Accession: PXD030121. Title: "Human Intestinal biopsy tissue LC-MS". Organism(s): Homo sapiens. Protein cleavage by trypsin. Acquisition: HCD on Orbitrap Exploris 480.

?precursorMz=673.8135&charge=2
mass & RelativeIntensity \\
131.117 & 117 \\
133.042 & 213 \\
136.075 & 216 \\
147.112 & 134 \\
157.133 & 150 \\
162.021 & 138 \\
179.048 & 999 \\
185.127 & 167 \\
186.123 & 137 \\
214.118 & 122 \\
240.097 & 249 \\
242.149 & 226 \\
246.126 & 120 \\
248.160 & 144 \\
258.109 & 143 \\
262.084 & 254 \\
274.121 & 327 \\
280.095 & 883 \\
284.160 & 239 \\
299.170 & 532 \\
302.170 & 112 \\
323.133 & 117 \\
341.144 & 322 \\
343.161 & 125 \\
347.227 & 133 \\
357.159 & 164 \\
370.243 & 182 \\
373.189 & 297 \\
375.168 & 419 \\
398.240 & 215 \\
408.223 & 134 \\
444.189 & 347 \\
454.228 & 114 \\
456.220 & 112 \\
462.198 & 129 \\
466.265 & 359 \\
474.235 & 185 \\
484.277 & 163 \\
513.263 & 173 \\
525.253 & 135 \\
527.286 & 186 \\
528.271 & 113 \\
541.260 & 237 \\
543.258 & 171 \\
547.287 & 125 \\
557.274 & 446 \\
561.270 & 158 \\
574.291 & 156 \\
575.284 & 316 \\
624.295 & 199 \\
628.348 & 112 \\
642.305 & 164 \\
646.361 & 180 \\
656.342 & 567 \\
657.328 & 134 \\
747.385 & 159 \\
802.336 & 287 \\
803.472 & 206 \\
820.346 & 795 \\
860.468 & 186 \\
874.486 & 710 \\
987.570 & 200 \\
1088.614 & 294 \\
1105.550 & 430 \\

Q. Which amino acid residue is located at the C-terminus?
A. C (cysteine).

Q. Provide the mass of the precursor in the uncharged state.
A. M = (m/z − 1.00728) × 2 = 1345.612 Da.

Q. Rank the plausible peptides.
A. ALNVEPDGTGLTC[Carbamidomethyl] (0.99)

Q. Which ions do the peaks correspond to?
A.
mz,ion
179.048,y1
280.095,y2
820.346,y8
299.170,b3
375.168,y3-H2O
802.336,y8-H2O
262.084,y2-H2O
541.260,PDGTGL internal
398.240,b4
133.042,imm C(cam)
370.243,a4
185.127,b2
157.133,a2
343.161,NVE internal

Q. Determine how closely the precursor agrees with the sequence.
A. The deviation from the calculated m/z of 673.8165 is -4.4 ppm.

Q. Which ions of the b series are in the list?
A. b2, b3 and b4.